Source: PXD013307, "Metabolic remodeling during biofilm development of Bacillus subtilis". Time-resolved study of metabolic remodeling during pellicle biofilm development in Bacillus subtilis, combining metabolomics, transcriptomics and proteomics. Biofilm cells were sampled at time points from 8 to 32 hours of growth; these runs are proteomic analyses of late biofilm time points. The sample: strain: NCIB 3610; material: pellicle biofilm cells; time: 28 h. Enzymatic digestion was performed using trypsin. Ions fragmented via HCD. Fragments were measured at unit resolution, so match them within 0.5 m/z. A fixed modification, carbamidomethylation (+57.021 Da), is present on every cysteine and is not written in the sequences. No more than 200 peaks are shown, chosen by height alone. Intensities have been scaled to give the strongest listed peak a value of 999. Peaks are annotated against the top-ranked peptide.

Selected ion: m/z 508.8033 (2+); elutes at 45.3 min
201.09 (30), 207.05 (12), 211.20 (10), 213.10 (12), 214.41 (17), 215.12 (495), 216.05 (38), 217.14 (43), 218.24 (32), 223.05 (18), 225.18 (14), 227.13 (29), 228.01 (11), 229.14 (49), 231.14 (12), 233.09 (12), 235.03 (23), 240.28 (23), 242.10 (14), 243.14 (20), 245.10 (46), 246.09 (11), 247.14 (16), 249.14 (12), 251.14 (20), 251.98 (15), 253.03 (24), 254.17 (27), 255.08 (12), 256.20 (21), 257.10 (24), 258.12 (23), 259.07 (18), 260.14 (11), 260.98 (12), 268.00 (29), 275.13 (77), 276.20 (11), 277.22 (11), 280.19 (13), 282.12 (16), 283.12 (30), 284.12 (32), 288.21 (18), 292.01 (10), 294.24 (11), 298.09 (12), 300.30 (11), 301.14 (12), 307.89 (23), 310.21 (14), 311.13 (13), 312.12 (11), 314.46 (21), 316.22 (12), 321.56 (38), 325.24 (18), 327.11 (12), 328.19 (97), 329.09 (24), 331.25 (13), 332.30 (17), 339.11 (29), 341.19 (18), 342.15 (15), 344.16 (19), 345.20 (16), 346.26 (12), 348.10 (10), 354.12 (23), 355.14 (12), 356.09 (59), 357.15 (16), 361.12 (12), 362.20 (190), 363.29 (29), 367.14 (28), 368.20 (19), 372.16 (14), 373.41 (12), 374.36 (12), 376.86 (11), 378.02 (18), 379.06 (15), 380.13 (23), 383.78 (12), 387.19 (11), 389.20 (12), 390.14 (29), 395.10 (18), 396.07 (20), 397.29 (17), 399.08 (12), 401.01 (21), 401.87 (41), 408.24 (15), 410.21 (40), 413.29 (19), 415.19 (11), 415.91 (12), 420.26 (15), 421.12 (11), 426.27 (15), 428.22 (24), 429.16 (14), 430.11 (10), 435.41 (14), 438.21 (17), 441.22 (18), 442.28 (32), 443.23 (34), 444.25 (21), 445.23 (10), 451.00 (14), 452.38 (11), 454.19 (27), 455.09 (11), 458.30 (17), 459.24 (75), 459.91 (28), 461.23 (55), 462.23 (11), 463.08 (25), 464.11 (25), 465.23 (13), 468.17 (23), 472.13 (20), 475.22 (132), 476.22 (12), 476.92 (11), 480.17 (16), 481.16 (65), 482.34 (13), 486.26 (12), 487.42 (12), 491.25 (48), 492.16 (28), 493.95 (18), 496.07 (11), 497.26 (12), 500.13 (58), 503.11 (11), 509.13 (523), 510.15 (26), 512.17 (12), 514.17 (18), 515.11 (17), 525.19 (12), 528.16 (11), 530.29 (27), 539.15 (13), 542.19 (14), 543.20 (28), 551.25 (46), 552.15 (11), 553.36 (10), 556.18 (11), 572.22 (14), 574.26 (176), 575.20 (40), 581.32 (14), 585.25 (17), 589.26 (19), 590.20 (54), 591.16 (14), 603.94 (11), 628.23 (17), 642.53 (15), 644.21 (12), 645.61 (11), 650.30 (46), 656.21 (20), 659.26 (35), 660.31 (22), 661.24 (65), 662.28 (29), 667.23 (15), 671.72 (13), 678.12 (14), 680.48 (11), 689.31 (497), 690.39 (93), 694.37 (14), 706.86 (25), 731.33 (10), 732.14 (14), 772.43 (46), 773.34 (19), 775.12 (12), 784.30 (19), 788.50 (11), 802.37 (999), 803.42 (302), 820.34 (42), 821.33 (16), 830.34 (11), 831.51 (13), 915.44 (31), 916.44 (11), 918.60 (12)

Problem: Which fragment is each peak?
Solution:
y3 275.13
y4 362.20
y5 475.22
y6 574.26
y7 689.31
y8 802.37
y9 915.44
b2 215.12
b3 328.19
b4 443.23
y2-NH3 201.09
y3-H2O 257.10
y4 13C 363.29
y5 13C 476.22
y6 13C 575.20
y7 13C 690.39
y8 13C 803.42
y9 13C 916.44

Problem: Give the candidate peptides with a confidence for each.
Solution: {"TLLDVISGAK": "99%"}

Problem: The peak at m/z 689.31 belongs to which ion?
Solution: That's y7 at m/z 689.31, in other words the last 7 residues (DVISGAK), charge 1+.

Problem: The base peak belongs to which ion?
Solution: m/z 802.37: y8, the last 8 residues (LDVISGAK), charge 1+.

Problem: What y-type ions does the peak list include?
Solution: y3, y4, y5, y6, y7, y8 and y9.